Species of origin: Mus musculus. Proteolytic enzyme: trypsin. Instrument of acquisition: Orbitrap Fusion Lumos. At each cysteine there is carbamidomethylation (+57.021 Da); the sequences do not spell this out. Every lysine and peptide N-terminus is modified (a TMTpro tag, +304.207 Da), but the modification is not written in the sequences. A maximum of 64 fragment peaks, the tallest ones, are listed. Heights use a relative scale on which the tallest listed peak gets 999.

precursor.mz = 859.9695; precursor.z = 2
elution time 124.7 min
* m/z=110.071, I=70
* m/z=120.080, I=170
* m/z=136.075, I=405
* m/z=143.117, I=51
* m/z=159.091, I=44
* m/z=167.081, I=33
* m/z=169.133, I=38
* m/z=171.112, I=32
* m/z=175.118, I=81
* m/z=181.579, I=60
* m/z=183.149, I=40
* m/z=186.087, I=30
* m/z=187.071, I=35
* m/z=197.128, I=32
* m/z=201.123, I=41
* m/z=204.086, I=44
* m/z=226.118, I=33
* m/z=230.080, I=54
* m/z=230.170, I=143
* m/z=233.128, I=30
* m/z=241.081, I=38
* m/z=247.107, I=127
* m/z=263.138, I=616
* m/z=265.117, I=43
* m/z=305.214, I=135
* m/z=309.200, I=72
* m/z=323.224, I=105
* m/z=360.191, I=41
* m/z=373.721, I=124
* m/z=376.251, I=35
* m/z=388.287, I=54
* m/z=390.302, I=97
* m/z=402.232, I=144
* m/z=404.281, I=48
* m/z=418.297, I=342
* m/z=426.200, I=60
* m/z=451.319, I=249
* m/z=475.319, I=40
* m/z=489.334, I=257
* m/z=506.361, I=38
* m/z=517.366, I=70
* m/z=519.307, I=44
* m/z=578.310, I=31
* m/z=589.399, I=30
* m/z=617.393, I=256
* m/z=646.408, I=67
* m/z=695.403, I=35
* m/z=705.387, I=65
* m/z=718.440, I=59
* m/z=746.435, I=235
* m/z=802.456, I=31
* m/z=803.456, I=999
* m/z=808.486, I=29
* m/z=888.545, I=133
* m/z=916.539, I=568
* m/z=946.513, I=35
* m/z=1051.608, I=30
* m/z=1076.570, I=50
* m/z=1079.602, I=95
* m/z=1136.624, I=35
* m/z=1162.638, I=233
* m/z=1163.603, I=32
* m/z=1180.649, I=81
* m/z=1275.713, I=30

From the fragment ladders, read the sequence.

At charge 2+, a precursor m/z of 859.9695 gives a neutral mass of 1717.924 Da.

b ions: N-terminus first, starting mass one proton (1.007):
b1 418.297: +417.290 = L/I with the terminal +304.21
b2 489.334: +71.037 = A
b3 617.393: +128.059 = Q
b4 746.435: +129.042 = E
b5 803.456: +57.021 = G
b6 916.539: +113.083 = L/I
b7 1079.602: +163.063 = Y
b8 1180.649: +101.047 = T
Gap from the last b ion to MH+ - H2O: 520.27 = a gap that this step does not resolve

That gives LAQEGLYT[gap 520.27]; these steps do not settle the rest. Any L could be I.

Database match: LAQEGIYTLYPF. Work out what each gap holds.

520.27 Da is LYPF, whose residues add up to 520.269.
Total: 1717.925 Da calculated, 1717.924 Da from the precursor.

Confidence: secure, 99%
Interpreted peaks:
120.080: F immonium
136.075: Y immonium
143.117: internal GI-CO
171.112: internal GI
187.071: internal EG
247.107: internal YT-H2O
263.138: y2
265.117: internal YT
305.214: cleaved tag
390.302: a1
418.297: b1
426.200: y3
489.334: b2
589.399: a3
617.393: b3
718.440: a4
746.435: b4
803.456: b5
888.545: a6
916.539: b6
1051.608: a7
1079.602: b7
1162.638: b8-H2O
1180.649: b8
1275.713: b9-H2O